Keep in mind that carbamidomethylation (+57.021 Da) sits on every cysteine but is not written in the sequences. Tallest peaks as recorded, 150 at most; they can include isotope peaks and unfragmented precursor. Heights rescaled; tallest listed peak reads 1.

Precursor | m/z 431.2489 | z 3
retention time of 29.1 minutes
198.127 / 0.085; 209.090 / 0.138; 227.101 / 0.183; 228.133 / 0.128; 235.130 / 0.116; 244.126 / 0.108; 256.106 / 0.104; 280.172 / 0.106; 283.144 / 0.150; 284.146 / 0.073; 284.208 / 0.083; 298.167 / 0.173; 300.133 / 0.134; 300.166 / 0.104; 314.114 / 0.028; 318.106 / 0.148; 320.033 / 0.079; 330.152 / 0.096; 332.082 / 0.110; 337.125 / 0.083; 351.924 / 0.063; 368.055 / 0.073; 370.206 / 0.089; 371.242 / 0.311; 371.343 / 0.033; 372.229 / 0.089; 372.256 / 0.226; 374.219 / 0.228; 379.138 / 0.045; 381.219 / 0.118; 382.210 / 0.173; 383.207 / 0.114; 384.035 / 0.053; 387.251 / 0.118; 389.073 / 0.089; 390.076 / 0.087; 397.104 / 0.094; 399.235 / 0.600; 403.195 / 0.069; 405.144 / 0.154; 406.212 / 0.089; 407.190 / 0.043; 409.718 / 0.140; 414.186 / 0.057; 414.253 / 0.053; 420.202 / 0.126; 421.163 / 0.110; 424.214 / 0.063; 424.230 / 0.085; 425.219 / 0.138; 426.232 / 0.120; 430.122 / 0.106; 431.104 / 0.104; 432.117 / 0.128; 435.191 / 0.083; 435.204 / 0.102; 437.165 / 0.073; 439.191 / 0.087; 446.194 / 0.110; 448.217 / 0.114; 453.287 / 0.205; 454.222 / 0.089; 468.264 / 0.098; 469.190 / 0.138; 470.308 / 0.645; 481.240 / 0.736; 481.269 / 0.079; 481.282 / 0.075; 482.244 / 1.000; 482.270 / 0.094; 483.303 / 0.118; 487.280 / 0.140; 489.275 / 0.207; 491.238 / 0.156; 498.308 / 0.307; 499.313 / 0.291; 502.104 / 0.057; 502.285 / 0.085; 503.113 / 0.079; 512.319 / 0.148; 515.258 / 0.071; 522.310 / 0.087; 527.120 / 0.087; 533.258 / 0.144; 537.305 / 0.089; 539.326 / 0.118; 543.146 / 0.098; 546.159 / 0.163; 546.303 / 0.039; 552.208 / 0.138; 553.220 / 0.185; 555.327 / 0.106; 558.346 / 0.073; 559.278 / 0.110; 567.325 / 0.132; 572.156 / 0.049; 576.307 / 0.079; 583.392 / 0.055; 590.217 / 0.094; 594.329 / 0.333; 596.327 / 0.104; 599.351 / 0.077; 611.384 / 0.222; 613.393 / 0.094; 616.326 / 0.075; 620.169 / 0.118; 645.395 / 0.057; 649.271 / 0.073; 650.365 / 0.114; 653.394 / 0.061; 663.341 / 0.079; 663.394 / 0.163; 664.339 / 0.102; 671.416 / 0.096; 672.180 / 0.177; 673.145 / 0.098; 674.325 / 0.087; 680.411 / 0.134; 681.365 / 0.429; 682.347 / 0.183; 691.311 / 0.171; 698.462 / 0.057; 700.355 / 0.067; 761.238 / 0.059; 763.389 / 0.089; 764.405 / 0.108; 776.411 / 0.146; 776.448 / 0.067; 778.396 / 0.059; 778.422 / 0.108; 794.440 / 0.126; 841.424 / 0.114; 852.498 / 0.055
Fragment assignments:
424.214 y3 +YNK
481.240 y4 +G
594.329 y5 +L
681.365 y6 +S
794.440 y7 +L
300.166 b3 +KGN
399.235 b4 +V
498.308 b5 +V
611.384 b6 +L
244.126 y2-NH3
407.190 y3-NH3
663.341 y6-H2O
664.339 y6-NH3
283.144 b3-NH3
381.219 b4-H2O
382.210 b4-NH3
481.282 b5-NH3
680.411 b7-H2O
371.242 a4
470.308 a5
583.392 a6
370.206 int. GNVV
448.217 int. LGYN
Peptide candidates:
  KGNVVLSLGYNK	secure
Mods: none | Explained intensity: 29% | Bonds covered: 7 of 11 | Source protein: TonB-dependent receptor (CCNA_02910, A0A0H3CBS1) | Taxon: Caulobacter vibrioides | Order not fixed by the main ion series: K1-N3, Y10-K12

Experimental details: Organism of origin: Caulobacter vibrioides NA1000. Sample conditions: strain: NA1000; material: whole cells. Proteolysis was carried out with trypsin. The data come from timsTOF Pro.